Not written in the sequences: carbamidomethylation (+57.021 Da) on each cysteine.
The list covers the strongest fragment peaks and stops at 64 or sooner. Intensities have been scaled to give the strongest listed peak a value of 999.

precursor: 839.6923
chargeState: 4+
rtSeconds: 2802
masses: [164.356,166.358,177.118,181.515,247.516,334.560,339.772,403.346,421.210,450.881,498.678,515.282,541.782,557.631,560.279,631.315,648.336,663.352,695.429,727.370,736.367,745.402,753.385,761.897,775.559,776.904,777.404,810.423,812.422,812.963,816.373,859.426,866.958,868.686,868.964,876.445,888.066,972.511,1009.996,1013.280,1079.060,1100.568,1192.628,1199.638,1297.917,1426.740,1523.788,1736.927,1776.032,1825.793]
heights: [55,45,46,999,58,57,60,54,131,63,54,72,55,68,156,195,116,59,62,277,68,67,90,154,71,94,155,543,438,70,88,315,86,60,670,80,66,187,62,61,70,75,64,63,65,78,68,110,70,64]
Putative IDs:
1. KLTGDPHLSFVEEVALPPPEVQIDLAEQQR | 0.90
Formula: C150H239N39O48
Matched intensity: 60%
Cleavages seen: 12 of 29
Taxon: Chlamydomonas reinhardtii
Order not shown by the fragments: K1-D5, P6-E13, P18-E20, D24-L25, E27-R30
Peak identities:
- b16^2+, 868.964
- y14^2+, 810.423
- b15^2+, 812.422
- y7, 859.426
- b13^2+, 727.370
- y5, 631.315
- y8, 972.511
- y4, 560.279
- b14^2+ isotope, 777.404
- y13^2+, 761.897
- y7-18^2+, 421.210
- int(PPPEVQ), 648.336
- b16, 1736.927
- b14^2+, 776.904
- y13-17^2+, 753.385
- y15^2+, 866.958
- y9, 1100.568
- b5, 515.282
- b20^2+, 1079.060
- b22^2+, 1192.628
- y10, 1199.638
- y9-18^2+, 541.782

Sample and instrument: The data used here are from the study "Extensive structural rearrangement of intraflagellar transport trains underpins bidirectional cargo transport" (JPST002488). Taxon: Chlamydomonas reinhardtii. For digestion, trypsin was used. Instrument = Orbitrap Eclipse.